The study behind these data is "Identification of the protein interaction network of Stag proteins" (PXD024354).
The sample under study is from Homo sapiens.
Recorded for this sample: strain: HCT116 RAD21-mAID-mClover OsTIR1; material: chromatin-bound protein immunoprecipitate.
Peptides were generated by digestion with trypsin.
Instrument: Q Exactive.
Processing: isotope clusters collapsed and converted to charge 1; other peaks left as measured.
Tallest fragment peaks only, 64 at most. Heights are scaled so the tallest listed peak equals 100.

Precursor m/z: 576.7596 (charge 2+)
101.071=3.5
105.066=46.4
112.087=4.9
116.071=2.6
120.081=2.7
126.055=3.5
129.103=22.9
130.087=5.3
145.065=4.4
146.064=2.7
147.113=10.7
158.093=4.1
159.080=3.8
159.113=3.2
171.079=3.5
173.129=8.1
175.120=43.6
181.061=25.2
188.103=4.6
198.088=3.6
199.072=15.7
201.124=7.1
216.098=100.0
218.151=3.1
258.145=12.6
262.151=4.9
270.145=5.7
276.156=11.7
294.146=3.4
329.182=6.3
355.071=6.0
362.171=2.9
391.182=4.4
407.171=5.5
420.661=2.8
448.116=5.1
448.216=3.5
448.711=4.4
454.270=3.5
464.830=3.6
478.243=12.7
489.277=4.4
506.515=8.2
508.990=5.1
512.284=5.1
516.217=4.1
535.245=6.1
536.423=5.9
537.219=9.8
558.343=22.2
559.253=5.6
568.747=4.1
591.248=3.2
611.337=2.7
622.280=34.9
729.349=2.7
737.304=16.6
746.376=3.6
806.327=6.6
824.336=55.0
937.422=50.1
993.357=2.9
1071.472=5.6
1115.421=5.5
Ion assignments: 101.071 is imm Q, 112.087 is imm R-NH3, 158.093 is y1-NH3, 173.129 is internal LS-CO, 175.120 is y1, 188.103 is a2, 198.088 is b2-H2O, 199.072 is b2-NH3, 201.124 is internal LS, 216.098 is b2, 329.182 is b3, 448.216 is y4, 535.245 is y5, 622.280 is y6, 737.304 is y7, 806.327 is y8-H2O, 824.336 is y8, 937.422 is y9
Assignment: SQLSDSSSADR
How sure: very strong
Mods: none; Calculated mass: 1151.5055 Da; Precursor error: -0.7 ppm; Matched intensity: 53%; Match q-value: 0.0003; Protein's organism: Homo sapiens; Order not fixed by the main ion series: S1-Q2, S8-D10